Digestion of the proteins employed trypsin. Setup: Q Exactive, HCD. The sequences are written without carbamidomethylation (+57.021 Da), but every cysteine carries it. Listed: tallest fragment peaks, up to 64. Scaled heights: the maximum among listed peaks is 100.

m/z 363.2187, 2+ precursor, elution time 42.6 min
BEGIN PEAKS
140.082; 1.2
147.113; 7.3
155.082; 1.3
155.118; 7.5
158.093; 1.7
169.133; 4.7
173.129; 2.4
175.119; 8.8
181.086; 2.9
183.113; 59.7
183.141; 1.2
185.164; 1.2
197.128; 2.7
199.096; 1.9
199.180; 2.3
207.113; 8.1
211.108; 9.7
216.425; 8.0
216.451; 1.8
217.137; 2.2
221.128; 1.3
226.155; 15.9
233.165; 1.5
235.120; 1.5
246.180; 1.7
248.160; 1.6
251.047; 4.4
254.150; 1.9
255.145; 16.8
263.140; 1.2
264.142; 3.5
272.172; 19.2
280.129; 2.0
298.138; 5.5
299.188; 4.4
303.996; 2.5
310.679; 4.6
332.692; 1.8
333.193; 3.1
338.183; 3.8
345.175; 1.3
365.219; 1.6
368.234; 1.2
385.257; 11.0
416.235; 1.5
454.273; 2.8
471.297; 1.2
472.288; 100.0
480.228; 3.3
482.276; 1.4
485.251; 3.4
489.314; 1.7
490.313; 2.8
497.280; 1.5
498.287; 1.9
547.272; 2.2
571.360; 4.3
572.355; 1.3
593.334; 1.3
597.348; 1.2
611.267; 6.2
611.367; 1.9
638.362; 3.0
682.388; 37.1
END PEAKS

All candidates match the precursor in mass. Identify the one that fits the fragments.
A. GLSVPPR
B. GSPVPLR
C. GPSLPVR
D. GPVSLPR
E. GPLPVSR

D

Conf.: 95%
Fragment annotation: 155.082 (b(2)), 158.093 (y(1)-NH3), 169.133 (int(PV-CO)), 175.119 (y(1)), 197.128 (int(PV)), 226.155 (a(3)), 254.150 (b(3)), 255.145 (y(2)-NH3), 272.172 (y(2)), 368.234 (y(3)-NH3), 385.257 (y(3)), 454.273 (b(5)), 472.288 (y(4)), 571.360 (y(5))